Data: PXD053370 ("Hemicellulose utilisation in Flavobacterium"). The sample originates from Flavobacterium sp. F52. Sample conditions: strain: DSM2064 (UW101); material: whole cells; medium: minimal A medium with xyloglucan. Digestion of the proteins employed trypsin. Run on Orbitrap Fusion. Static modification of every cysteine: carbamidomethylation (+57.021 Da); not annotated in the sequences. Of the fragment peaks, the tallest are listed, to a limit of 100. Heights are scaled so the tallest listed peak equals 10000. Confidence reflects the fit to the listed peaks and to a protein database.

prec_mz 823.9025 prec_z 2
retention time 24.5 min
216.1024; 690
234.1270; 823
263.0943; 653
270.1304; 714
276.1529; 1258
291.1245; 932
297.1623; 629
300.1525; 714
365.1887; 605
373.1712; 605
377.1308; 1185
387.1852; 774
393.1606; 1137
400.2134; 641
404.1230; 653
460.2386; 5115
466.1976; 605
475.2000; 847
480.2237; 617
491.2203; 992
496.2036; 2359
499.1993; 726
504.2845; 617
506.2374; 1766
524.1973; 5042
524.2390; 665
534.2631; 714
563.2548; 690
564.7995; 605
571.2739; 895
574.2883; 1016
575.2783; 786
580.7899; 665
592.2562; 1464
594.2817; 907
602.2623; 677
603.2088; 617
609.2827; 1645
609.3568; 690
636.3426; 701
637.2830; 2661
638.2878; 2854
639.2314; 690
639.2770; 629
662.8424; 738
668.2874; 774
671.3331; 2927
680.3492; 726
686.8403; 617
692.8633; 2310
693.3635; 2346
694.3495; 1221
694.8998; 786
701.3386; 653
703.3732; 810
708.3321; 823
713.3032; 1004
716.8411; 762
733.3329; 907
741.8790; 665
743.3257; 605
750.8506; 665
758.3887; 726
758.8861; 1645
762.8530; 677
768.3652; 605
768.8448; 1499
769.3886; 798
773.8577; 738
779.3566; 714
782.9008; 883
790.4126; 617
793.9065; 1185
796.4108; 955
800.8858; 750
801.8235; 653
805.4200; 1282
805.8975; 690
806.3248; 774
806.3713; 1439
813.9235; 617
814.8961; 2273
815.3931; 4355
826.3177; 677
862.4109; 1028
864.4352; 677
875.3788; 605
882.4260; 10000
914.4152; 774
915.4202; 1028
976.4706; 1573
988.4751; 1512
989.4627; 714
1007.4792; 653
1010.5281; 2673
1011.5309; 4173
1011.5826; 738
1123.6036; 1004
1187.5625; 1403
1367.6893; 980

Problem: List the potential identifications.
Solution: MMNFIKPNPNPSEK
Certainty: firm

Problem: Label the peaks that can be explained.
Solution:
| m/z | ion |
|---|---|
| 276.1529 | y2 |
| 377.1308 | b3 |
| 393.1606 | internal-MNF |
| 460.2386 | y4 |
| 480.2237 | b8-NH3++ |
| 496.2036 | a4 |
| 506.2374 | internal-MNFI |
| 524.1973 | b4 |
| 574.2883 | y5 |
| 594.2817 | b10++ |
| 609.2827 | a5 |
| 637.2830 | b5 |
| 671.3331 | y6 |
| 692.8633 | y12++ |
| 693.3635 | y12++ 13C |
| 750.8506 | b13++ |
| 758.3887 | y13++ |
| 814.8961 | parent-H2O++ |
| 815.3931 | parent-NH3++ |
| 882.4260 | y8 |
| 976.4706 | b8 |
| 1010.5281 | y9 |
| 1123.6036 | y10 |
| 1187.5625 | b10 |
| 1367.6893 | y12-NH3 |

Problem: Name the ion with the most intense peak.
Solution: m/z 882.4260: y8, the last 8 residues (PNPNPSEK), charge 1+.

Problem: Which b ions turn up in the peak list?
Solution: b3, b4, b5, b8, b10 and b13.

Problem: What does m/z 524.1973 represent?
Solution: The ion b4 accounts for m/z 524.1973: the first 4 residues (MMNF), charge 1+.